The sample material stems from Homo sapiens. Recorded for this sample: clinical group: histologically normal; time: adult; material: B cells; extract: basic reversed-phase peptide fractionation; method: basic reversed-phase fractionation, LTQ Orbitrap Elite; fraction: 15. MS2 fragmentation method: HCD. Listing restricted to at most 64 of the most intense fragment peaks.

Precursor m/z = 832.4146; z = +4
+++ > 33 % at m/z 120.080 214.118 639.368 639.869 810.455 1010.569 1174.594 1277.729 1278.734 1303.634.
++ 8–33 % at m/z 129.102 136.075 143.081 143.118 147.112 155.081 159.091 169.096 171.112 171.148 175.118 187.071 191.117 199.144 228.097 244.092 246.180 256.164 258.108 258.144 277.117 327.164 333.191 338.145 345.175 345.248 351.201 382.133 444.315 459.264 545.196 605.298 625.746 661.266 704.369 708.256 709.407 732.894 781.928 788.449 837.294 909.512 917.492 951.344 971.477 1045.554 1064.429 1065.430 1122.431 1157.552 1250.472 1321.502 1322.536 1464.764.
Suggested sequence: EDHYYEGGIGEAVSSAVVGEPGITVTHLAVNR
Est. probability: 98%
Calculated mass: 3325.6215 Da; Share of listed intensity explained: 50%; From protein: Transketolase (TKT, P29401); Taxon: Homo sapiens
Ion assignments:
136.075: immonium Y
175.118: y(1)
244.092: internal EGG
256.164: internal VVG
258.108: internal GEA
258.144: internal AVS
345.175: internal AVSS
382.133: b(3)
459.264: y(4)
545.196: b(4)
625.746: b(11)^2+
639.368: y(12)^2+
639.869: y(12)^2+ 13C
661.266: b(12)^2+
708.256: b(5)
709.407: y(6)
781.928: y(15)^2+
810.455: y(7)
837.294: b(6)
909.512: y(8)
951.344: b(8)
1010.569: y(9)
1064.429: b(9)
1065.430: b(9) 13C
1250.472: b(11)
1277.729: y(12)
1278.734: y(12) 13C